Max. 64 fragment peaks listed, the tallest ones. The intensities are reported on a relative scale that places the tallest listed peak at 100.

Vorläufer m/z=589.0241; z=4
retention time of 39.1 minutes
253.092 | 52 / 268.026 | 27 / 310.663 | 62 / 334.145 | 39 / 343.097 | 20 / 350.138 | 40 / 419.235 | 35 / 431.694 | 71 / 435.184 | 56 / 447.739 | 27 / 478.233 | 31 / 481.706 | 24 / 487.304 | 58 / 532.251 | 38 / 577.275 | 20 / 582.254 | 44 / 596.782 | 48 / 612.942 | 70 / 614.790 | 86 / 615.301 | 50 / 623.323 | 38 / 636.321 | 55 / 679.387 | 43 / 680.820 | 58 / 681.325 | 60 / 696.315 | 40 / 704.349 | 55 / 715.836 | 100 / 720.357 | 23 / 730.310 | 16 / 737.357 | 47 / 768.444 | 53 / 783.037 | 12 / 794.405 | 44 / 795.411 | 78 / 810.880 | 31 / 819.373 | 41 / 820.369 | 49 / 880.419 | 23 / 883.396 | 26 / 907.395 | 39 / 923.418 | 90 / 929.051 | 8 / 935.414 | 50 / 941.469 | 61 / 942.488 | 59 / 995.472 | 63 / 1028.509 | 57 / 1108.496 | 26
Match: NLDHGVTGEAMAESFDAFEKGK, good
Modifications: none | Molecular formula: C101H153N27O36S | Error: -0.8 ppm | Matched intensity: 28% | From protein: 2-oxoglutarate dehydrogenase, mitochondrial (CHLRE_12g537200v5, A0A2K3D581) | Species: Chlamydomonas reinhardtii
Ion assignments: 350.138 -> internal-SFD, 614.790 -> y11^2+, 636.321 -> b6, 679.387 -> y6, 715.836 -> y13^2+, 737.357 -> b7, 794.405 -> y7, 923.418 -> b9, 941.469 -> y8, 1028.509 -> y9

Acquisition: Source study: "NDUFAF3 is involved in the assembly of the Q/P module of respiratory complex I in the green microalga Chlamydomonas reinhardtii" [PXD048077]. The sample was prepared from Chlamydomonas reinhardtii. The study asks how mitochondrial complex I, including the ferredoxin bridge and carbonic anhydrase domain, is assembled in Chlamydomonas reinhardtii, focusing on the assembly factor NDUFAF3. Mitochondria from a strain with C-terminally 3xFLAG-tagged NDUFAF3 were used for anti-FLAG immunoprecipitations, compared with wild-type mitochondria. Protein G immunoprecipitations with or without TYKY antibodies were also run, and interacting proteins were identified by mass spectrometry. Sample conditions: material: purified mitochondria; extract: immunoprecipitation eluate. The proteins had been digested by trypsin. MS instrument: Q Exactive.